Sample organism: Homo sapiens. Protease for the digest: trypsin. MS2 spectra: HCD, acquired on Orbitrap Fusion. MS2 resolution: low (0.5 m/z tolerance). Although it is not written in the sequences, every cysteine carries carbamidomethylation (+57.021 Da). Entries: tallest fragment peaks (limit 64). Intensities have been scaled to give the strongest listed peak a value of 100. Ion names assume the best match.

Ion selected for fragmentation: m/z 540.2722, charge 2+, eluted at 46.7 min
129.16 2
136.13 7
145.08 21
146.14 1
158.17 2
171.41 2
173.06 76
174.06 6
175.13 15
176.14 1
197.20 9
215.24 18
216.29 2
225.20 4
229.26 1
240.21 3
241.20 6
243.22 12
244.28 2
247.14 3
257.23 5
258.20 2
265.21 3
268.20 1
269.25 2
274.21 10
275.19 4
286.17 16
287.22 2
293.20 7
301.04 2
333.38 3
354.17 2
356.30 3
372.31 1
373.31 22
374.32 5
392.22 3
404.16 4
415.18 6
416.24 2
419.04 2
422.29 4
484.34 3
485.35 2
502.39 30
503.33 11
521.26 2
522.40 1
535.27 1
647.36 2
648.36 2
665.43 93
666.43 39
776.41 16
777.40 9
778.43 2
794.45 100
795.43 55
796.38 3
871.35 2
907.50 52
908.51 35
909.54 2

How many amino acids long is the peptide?
It contains 9 residues.

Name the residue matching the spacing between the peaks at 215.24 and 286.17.
Gap 70.93: alanine (A), residue mass 71.04.

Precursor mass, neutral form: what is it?
Neutral mass: 1078.530 Da; formula: (m/z − 1.00728) × 2.

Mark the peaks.
175.13 y1 | 197.20 b2-H2O | 215.24 b2 | 286.17 b3 | 333.38 y5++ | 415.18 b4 | 665.43 y5 | 666.43 y5 isotope | 776.41 y6-H2O | 794.45 y6 | 795.43 y6 isotope

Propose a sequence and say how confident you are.
TLAEACMKR
Posterior probability: 95%
Next best: none

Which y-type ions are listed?
y1, y5 and y6.

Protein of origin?
Desmocollin-2 (DSC2, Q02487), residues 893 to 901.

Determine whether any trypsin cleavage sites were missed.
Yes, 1: after K8.

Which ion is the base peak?
m/z 794.45 is assigned as y6, that is, the last 6 residues (EACMKR), charge 1+.